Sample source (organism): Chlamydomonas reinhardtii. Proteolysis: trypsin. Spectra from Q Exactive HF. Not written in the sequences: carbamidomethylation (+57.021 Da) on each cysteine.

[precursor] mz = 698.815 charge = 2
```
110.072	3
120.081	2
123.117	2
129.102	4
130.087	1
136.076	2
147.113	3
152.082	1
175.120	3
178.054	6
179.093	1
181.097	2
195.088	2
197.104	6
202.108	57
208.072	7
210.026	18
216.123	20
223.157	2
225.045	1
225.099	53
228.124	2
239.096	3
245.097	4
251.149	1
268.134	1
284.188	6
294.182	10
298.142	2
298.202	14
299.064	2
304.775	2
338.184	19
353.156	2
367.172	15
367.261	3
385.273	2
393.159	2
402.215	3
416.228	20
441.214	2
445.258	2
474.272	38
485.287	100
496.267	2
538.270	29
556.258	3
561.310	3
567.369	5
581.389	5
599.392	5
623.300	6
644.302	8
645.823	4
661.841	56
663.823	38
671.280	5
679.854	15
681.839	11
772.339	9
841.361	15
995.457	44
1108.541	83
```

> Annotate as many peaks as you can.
{"b2": 225.099, "y4-CH4SO": 474.272, "y4": 538.270, "b3": 338.184, "y2": 294.182, "a2": 197.104, "b5": 671.280, "y1-H2O": 129.102, "b4": 556.258, "y1": 147.113, "imm H": 110.072, "imm F": 120.081, "y3": 441.214, "y1-NH3": 130.087}

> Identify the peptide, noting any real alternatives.
SHIW[Dioxidation]DTSPM[Oxidation]FK [0.90]

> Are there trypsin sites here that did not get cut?
None.

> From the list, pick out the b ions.
b2, b3, b4 and b5.

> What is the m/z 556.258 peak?
The peak at m/z 556.258 is the ion b4, which here means the first 4 residues (SHIW), charge 1+.

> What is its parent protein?
Uncharacterized protein (CHLRE_16g685400v5, A8ISA5), residues 202 to 212.